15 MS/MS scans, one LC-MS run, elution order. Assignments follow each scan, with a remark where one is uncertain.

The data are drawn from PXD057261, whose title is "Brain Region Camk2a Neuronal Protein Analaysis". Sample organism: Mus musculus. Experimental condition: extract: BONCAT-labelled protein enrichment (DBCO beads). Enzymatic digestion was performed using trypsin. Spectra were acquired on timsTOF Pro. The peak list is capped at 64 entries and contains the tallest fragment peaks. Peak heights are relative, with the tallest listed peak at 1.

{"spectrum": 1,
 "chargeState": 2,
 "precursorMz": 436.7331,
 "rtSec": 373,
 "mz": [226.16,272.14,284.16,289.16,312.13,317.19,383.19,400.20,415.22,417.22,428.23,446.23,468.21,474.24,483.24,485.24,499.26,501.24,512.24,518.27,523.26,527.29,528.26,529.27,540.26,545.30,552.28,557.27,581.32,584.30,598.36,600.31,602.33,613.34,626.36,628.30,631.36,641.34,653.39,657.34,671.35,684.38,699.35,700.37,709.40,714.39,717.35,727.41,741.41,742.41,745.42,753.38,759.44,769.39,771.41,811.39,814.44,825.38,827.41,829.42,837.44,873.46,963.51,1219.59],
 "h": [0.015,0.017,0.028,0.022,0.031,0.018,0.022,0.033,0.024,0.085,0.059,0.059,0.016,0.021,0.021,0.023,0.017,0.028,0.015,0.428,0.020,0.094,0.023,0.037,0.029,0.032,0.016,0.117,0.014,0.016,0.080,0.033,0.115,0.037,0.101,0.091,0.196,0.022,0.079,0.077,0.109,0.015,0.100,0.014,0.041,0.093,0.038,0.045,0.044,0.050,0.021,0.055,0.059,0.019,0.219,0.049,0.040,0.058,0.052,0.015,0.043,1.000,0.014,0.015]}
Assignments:
mz,ion
289.16,y2
417.22,y3
518.27,y4
714.39,y6
771.41,y7
272.14,y2-NH3
501.24,y4-NH3
613.34,y5-H2O
428.23,prec-NH3++
ID: TGT(-18.01)LTQNR (highly likely, 90%)
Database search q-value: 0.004

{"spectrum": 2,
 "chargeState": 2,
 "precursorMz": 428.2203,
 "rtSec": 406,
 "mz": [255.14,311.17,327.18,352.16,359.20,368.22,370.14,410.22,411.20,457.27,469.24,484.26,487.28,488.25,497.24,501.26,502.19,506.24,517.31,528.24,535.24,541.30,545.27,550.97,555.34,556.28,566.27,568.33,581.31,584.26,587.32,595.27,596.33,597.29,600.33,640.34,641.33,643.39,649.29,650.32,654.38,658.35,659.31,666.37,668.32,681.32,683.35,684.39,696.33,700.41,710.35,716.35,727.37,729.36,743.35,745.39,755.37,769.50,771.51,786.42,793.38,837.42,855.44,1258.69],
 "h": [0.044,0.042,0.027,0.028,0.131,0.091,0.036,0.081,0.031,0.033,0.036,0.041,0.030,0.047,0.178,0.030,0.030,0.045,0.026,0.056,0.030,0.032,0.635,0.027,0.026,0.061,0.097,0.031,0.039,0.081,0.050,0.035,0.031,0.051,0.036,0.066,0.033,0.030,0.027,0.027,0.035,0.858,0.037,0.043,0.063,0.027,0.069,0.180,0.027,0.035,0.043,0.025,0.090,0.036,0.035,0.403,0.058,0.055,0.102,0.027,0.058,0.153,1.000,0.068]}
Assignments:
mz,ion
359.20,y3
488.25,y4
545.27,y5
658.35,y6
727.37,y7
311.17,b3
497.24,b5
584.26,b6
681.32,b7
255.14,y2-NH3
528.24,y5-NH3
640.34,y6-H2O
641.33,y6-NH3
710.35,y7-NH3
566.27,b6-H2O
469.24,a5
ID: QS(-18.01)LGESPR (more likely than not, 75%)

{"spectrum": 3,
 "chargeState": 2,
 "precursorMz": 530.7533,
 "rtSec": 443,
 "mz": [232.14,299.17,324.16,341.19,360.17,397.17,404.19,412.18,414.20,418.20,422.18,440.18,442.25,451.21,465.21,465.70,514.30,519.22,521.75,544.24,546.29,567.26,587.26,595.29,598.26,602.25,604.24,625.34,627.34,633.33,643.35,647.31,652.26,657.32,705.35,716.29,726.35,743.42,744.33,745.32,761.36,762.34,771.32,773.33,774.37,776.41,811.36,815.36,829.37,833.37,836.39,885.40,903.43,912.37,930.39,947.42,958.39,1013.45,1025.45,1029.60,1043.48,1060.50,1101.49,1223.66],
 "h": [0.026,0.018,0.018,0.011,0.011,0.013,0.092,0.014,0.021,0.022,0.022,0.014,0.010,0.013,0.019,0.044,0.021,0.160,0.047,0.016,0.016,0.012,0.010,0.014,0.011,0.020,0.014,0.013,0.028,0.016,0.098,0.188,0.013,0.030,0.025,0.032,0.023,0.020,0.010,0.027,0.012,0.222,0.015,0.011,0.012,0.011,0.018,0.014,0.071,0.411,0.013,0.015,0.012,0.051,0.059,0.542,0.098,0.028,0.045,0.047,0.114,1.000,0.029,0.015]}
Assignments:
mz,ion
232.14,y2
404.19,y4
519.22,y5
647.31,y6
324.16,y6++
762.34,y7
833.37,y8
947.42,y9
299.17,b3
414.20,b4
657.32,b6
829.37,b8
744.33,y7-H2O
745.32,y7-NH3
815.36,y8-H2O
930.39,y9-NH3
465.70,y9-NH3++
397.17,b4-NH3
811.36,b8-H2O
521.75,prec-H2O++
1060.50,prec
ID: INADKDGDGR (almost certain, 99%)
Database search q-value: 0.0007
Species: Mus musculus

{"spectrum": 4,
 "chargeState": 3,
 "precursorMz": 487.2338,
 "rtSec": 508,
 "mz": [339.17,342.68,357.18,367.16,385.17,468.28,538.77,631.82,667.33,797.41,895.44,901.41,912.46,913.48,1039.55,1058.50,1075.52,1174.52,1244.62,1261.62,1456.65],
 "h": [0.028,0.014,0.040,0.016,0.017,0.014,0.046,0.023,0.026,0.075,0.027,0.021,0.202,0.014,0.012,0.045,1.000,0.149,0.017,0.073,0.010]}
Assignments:
mz,ion
468.28,y3
342.68,y5++
912.46,y7
1075.52,y8
1261.62,y10
385.17,b4
667.33,y5-NH3
895.44,y7-NH3
1058.50,y8-NH3
367.16,b4-H2O
357.18,a4
ID: (-18.01)-ESSVYDISEHRR (less likely, 35%)

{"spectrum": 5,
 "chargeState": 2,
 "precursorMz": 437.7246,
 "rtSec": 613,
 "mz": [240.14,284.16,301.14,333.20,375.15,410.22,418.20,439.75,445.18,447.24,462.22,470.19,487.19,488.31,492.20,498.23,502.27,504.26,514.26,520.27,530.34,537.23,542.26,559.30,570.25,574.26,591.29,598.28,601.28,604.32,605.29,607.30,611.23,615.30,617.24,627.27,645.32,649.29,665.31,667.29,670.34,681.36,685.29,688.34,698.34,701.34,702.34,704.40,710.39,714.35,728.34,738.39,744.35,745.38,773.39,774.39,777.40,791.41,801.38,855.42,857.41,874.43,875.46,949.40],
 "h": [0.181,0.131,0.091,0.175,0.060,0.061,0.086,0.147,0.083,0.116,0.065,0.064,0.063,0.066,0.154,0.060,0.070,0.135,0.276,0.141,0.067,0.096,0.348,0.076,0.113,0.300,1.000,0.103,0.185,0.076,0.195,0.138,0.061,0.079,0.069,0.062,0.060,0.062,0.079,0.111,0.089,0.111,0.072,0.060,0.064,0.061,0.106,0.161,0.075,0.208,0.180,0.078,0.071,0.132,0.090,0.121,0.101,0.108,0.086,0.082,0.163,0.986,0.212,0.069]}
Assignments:
mz,ion
333.20,y2
447.24,y3
504.26,y4
591.29,y5
791.41,y7
284.16,b3
542.26,b6
728.34,b7
574.26,y5-NH3
773.39,y7-H2O
774.39,y7-NH3
ID: T(-18.01)SISGNWK (more likely than not, 65%); alternatively TS(-18.01)ISGNWK (less likely, 25%)
Localization is not certain.

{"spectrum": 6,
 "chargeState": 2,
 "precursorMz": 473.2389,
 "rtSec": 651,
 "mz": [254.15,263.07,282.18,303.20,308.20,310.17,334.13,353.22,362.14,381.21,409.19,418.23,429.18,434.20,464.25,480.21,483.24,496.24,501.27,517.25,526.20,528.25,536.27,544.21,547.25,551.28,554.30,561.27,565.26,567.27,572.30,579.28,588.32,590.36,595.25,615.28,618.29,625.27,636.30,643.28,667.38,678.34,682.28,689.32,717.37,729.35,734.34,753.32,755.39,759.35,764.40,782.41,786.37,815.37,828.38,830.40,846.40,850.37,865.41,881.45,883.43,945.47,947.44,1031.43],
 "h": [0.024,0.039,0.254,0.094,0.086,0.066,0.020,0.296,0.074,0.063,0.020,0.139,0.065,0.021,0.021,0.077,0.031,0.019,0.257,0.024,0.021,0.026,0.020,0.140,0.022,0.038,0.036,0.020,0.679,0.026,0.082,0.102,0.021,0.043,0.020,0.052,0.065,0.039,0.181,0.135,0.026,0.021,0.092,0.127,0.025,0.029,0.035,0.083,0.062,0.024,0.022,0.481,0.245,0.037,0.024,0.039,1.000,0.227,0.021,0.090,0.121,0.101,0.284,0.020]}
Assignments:
mz,ion
303.20,y3
418.23,y4
565.26,y5
636.30,y6
846.40,y8
310.17,b3
381.21,b4
528.25,b5
643.28,b6
501.27,y5-CH4SO
547.25,y5-H2O
572.30,y6-CH4SO
618.29,y6-H2O
782.41,y8-CH4SO
828.38,y8-H2O
579.28,b6-CH4SO
625.27,b6-H2O
678.34,b7-CH4SO
282.18,a3
353.22,a4
615.28,a6
945.47,prec
263.07,internal M(+15.99)D
362.14,internal M(+15.99)DV
429.18,internal N(-17.03)LAM(+15.99)
ID: VN(-17.03)LAM(+15.99)DVGK (about even, 60%)

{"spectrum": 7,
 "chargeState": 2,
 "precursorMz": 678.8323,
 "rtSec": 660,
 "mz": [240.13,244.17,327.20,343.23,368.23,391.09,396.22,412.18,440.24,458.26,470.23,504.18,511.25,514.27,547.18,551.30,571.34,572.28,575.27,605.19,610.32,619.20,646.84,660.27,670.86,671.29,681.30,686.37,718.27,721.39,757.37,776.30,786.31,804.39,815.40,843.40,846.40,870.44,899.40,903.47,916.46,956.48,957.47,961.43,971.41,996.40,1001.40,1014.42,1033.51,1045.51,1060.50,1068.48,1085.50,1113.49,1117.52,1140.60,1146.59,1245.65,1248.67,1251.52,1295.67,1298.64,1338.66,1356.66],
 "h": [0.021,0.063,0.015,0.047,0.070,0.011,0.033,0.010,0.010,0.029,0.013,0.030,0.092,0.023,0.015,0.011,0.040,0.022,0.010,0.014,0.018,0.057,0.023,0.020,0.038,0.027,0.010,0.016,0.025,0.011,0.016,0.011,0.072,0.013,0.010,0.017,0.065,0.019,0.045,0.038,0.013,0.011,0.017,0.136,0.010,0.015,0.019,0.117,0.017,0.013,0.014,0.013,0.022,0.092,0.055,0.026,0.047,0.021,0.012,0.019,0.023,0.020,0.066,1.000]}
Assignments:
mz,ion
244.17,y2
343.23,y3
458.26,y4
571.34,y5
686.37,y6
846.40,y7
961.43,y8
1060.50,y9
1117.52,y10
240.13,b2
396.22,b4
511.25,b5
786.31,b7
899.40,b8
1014.42,b9
1113.49,b10
996.40,b9-H2O
368.23,a4
1085.50,a10
504.18,internal DC(+57.02)DI
ID: (-18.01)-EKGVDC(+57.02)DIDVPK (more likely than not, 70%)

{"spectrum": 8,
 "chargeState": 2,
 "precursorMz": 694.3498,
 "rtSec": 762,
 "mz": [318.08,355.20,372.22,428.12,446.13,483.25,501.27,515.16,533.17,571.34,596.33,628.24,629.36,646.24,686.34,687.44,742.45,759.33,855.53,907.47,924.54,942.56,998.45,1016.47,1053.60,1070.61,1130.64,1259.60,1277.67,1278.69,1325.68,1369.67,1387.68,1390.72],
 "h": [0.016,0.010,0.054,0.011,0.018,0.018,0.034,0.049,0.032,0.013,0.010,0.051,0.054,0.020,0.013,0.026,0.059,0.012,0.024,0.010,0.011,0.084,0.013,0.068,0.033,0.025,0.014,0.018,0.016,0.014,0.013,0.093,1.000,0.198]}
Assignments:
mz,ion
372.22,y3
501.27,y4
629.36,y5
742.45,y6
855.53,y7
942.56,y8
1070.61,y9
318.08,b2
446.13,b3
533.17,b4
646.24,b5
759.33,b6
1016.47,b8
483.25,y4-H2O
924.54,y8-H2O
1053.60,y9-NH3
428.12,b3-H2O
515.16,b4-H2O
628.24,b5-H2O
998.45,b8-H2O
1387.68,prec
ID: (+27.99)-C(+57.02)EQSLLKEPQK (highly likely, 85%)
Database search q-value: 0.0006
Species: Mus musculus

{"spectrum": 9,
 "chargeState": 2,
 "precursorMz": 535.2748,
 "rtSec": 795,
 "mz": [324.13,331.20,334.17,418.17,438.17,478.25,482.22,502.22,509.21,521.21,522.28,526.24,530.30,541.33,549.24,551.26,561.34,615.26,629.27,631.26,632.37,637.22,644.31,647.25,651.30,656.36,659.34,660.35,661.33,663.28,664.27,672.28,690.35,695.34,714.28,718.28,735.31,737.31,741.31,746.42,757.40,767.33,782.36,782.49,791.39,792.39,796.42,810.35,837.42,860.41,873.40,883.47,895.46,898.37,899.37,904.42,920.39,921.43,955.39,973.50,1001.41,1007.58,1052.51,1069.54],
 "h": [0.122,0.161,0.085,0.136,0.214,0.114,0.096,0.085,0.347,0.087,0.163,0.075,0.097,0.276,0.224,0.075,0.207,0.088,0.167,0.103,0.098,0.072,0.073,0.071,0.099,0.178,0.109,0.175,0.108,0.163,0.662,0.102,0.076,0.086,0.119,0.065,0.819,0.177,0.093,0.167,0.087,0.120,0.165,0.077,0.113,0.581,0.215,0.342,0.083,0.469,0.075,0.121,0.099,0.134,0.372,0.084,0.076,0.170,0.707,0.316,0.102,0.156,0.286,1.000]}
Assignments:
mz,ion
561.34,y5
632.37,y6
746.42,y7
883.47,y8
324.13,b3
438.17,b4
509.21,b5
663.28,b7
810.35,b8
782.36,a8
1069.54,prec
ID: (+27.99)-SAHNAPGFLK (less likely, 20%); alternatively S(+27.99)AHNAPGFLK (less likely, 10%)
Localization is not certain.

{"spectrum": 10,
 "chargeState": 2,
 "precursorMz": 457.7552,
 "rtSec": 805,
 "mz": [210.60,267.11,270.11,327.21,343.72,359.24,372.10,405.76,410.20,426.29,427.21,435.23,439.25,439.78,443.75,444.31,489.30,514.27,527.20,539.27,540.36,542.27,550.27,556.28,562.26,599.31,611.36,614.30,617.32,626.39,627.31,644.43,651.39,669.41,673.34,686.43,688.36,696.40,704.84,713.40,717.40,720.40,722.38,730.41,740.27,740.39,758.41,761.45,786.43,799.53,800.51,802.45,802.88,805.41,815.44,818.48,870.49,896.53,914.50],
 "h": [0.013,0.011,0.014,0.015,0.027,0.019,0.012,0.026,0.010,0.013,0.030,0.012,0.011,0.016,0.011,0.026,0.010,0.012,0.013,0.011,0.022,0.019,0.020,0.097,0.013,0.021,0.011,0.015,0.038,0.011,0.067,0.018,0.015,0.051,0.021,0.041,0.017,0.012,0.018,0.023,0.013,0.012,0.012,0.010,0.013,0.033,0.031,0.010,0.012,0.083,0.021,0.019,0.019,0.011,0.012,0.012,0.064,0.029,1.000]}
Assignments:
mz,ion
359.24,y3
617.32,y5
730.41,y6
556.28,b4
627.31,b5
740.39,b6
599.31,y5-H2O
713.40,y6-NH3
410.20,b3-NH3
722.38,b6-H2O
914.50,prec
ID: (+27.99)-RLEEALR (less likely, 30%)

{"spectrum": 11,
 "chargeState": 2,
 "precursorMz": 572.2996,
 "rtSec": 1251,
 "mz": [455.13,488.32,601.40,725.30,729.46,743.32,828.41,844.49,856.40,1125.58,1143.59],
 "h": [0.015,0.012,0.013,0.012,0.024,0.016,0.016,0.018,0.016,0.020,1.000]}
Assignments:
mz,ion
488.32,y4
601.40,y5
729.46,y7
844.49,y8
743.32,b7
856.40,b8
455.13,b4-NH3
725.30,b7-H2O
1143.59,prec
ID: C(+39.99)RDGALSLLR (about even, 40%)

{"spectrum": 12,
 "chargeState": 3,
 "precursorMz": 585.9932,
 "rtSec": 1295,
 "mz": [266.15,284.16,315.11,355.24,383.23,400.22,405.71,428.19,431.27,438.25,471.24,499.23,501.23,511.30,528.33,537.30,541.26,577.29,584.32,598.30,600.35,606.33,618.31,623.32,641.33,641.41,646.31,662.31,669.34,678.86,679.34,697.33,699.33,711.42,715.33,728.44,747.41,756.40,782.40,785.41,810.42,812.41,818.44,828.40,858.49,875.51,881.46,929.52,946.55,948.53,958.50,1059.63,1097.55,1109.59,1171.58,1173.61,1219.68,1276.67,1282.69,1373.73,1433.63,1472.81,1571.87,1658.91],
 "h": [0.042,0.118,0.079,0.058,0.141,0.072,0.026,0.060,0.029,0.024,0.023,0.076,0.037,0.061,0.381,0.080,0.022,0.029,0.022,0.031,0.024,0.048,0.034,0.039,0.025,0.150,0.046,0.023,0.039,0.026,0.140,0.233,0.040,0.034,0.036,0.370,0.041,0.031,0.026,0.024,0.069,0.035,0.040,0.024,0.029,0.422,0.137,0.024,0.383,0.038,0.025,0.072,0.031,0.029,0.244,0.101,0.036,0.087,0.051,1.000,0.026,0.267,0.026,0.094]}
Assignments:
mz,ion
431.27,y3
528.33,y4
641.41,y5
728.44,y6
875.51,y7
946.55,y8
1059.63,y9
1219.68,y10
1276.67,y11
1373.73,y12
1472.81,y13
1571.87,y14
1658.91,y15
284.16,b3
383.23,b4
537.30,b6
697.33,b7
810.42,b8
881.46,b9
511.30,y4-NH3
711.42,y6-NH3
858.49,y7-NH3
929.52,y8-NH3
678.86,y12-NH3++
266.15,b3-H2O
1097.55,b11-H2O
355.24,a4
669.34,a7
315.11,internal PGC(+57.02)
428.19,internal PGC(+57.02)I
499.23,internal PGC(+57.02)IA
ID: PSVVPGC(+57.02)IAFSLPQRK (almost certain, 99%)
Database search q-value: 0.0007
Species: Mus musculus

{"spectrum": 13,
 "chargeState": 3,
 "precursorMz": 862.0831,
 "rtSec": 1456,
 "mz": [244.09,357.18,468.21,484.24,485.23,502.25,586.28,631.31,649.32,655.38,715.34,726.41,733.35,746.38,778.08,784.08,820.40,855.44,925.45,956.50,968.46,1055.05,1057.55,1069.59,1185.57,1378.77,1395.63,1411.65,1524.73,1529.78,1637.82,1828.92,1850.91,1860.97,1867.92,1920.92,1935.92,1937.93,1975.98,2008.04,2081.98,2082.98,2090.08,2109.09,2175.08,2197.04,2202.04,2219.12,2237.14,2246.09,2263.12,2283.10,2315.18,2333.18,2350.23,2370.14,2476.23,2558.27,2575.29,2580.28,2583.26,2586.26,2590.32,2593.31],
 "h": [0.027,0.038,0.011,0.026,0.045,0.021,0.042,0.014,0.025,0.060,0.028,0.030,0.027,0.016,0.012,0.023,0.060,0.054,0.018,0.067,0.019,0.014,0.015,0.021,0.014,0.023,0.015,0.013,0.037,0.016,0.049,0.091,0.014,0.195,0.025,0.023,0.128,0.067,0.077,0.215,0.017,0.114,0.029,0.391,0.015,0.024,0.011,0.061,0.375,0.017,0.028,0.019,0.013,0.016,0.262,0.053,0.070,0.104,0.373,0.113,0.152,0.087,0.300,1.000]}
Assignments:
mz,ion
1411.65,y11
1935.92,y16
968.46,y16++
2082.98,y17
2283.10,y19
2370.14,y20
1185.57,y20++
502.25,b5
649.32,b6
746.38,b7
484.24,b5-H2O
631.31,b6-H2O
ID: DVSSLFPDVVNC(+57.02)M(+31.99)QTDNLELKK (less likely, 35%)

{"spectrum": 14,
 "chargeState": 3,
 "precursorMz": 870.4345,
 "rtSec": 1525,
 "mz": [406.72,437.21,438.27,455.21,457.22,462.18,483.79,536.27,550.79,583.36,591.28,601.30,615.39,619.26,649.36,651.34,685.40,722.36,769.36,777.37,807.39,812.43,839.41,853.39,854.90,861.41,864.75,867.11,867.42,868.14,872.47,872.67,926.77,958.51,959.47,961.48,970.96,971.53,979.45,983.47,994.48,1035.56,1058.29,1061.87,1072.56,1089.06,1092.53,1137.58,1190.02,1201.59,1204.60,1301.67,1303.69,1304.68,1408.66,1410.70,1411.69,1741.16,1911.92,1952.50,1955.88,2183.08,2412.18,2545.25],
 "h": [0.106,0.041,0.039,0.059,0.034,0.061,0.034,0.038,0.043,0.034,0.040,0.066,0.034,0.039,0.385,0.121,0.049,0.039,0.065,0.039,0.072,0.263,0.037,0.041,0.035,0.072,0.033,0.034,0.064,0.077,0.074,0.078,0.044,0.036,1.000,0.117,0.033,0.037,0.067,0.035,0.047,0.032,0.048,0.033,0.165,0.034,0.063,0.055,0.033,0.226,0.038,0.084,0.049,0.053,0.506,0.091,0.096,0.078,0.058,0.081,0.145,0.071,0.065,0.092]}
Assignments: nothing assigned
ID: unknown

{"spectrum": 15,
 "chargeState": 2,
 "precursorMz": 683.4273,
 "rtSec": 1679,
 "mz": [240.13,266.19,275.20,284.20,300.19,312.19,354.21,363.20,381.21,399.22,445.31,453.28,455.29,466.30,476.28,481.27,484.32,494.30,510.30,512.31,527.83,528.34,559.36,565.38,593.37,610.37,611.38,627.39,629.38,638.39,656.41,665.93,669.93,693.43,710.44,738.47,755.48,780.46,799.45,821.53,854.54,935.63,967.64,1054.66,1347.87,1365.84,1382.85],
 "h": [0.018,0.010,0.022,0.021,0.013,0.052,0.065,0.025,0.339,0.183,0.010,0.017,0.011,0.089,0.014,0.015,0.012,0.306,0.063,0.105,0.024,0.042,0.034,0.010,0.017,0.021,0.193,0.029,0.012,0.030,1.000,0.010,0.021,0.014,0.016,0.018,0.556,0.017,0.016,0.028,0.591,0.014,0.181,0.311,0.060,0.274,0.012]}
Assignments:
mz,ion
275.20,y2
445.31,y4
559.36,y6
656.41,y7
755.48,y8
854.54,y9
967.64,y10
484.32,y10++
1054.66,y11
527.83,y11++
312.19,b3
399.22,b4
512.31,b5
611.38,b6
710.44,b7
610.37,b13++
381.21,b4-H2O
494.30,b5-H2O
593.37,b6-H2O
284.20,a3
1365.84,prec
300.19,internal SLV
510.30,internal PGGGIK
ID: (+27.99)-LGLSLVVPGGGIKK (more likely than not, 80%)